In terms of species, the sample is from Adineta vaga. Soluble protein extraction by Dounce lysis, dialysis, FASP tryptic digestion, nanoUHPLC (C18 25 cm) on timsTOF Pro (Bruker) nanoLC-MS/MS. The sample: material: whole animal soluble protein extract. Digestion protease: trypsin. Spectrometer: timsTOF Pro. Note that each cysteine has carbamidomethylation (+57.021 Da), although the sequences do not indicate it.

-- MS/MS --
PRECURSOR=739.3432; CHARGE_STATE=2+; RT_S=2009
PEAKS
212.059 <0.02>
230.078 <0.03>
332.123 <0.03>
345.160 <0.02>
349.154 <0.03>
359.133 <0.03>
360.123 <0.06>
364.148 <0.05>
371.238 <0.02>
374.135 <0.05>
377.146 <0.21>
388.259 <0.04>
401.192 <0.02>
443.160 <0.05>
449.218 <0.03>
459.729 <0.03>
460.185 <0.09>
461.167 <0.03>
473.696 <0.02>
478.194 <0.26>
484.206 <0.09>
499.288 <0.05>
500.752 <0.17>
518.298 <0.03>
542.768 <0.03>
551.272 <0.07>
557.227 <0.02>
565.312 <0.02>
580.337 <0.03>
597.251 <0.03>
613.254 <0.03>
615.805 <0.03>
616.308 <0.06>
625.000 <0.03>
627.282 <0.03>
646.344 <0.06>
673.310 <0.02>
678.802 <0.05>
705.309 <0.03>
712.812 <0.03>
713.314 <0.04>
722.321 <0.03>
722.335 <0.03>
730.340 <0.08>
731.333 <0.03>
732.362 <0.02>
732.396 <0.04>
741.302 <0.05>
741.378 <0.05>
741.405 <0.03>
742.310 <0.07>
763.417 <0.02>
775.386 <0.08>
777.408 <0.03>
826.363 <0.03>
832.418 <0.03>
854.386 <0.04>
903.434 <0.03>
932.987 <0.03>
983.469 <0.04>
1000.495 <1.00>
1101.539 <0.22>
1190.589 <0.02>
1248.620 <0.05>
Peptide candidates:
  NDFTPQEEEQIK (0.99)
PTMs: none
Explained intensity: 71%
Bond coverage: 7 of 11
Measured neutral mass: 1476.672 Da
Explained peaks: 230.08 [b(2)]; 349.15 [a(3)]; 359.13 [b(3)-H2O]; 360.12 [b(3)-NH3]; 364.15 [int. DFT]; 377.15 [b(3)]; 388.26 [y(3)]; 460.19 [b(4)-H2O]; 461.17 [b(4)-NH3]; 478.19 [b(4)]; 484.21 [int. PQEE]; 499.29 [y(4)-H2O]; 500.75 [y(8)++]; 542.77 [y(9)-NH3++]; 551.27 [y(9)++]; 557.23 [b(5)-H2O]; 615.81 [y(10)-H2O++]; 646.34 [y(5)]; 673.31 [y(11)-H2O++]; 730.34 [p-H2O++]; 741.30 [int. PQEEEQ]; 775.39 [y(6)]; 903.43 [y(7)]; 983.47 [y(8)-NH3]; 1000.50 [y(8)]; 1101.54 [y(9)]; 1248.62 [y(10)]